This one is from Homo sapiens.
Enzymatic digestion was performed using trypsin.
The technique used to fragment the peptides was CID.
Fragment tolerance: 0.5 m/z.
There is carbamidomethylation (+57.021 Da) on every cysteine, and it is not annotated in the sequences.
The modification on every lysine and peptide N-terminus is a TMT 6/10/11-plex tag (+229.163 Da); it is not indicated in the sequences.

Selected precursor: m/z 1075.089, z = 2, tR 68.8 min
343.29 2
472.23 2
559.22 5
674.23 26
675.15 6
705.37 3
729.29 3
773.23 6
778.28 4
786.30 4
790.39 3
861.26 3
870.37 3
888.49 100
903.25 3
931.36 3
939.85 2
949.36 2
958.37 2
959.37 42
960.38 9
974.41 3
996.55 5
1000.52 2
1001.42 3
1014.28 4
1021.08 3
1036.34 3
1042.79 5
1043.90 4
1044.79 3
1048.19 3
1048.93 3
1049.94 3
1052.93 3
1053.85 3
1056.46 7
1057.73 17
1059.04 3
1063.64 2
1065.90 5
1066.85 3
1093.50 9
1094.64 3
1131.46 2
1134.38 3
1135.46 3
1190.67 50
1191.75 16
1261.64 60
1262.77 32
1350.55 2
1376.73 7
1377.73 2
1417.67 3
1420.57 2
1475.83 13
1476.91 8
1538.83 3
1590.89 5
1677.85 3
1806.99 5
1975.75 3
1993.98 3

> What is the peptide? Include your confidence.
LSEDVDAPPPLGGAELALR (99%)

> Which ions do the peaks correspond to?
y4: 472.23
y7: 729.29
y8: 786.30
y10: 996.55
y11: 1093.50
y12: 1190.67
y13: 1261.64
y14: 1376.73
y15: 1475.83
y16: 1590.89
y18: 1806.99
b1: 343.29
b3: 559.22
b4: 674.23
b5: 773.23
b6: 888.49
b7: 959.37
b8: 1056.46
b12: 1420.57
b15: 1677.85
b6-H2O: 870.37
b9-H2O: 1135.46
a7: 931.36
b4 isotope: 675.15
b7 isotope: 960.38
y11 isotope: 1094.64
y12 isotope: 1191.75
y13 isotope: 1262.77
y14 isotope: 1377.73
y15 isotope: 1476.91

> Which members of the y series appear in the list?
y4, y7, y8, y10, y11, y12, y13, y14, y15, y16 and y18.

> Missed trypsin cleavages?
The peptide contains none.